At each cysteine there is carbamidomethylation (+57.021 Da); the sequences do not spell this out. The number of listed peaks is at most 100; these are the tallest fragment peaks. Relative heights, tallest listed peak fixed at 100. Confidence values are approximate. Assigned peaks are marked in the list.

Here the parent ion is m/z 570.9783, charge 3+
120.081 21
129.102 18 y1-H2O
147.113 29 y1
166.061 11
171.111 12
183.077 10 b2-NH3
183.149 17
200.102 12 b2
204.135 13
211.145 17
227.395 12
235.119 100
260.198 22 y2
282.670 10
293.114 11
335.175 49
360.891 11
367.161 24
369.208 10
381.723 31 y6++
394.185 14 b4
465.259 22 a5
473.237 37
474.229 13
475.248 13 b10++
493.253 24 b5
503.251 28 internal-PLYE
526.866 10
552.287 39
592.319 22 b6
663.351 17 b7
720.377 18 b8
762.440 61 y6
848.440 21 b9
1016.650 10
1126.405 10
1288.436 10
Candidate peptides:
#1 AQGHVVAGQTPLYEIK | 0.99
Mods: none
Elemental formula: C77H123N21O23
Calculated mass: 1709.9101 Da
Precursor error: +1.8 ppm
Bonds covered: 10 of 15
Order not shown by the fragments: A1-Q2, G3-H4, P11-E14

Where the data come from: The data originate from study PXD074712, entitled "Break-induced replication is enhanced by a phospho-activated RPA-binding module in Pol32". The study covers Escherichia coli and Saccharomyces cerevisiae. Recorded for this sample: material: recombinant Trx-Pol32 RBM (aa 248-264) fusion protein expressed in E. coli; treatment: in vitro kinase reaction with TAP-tagged Rim11. Digestion of the proteins employed trypsin. Fragmentation: HCD; instrument: Orbitrap Exploris 480.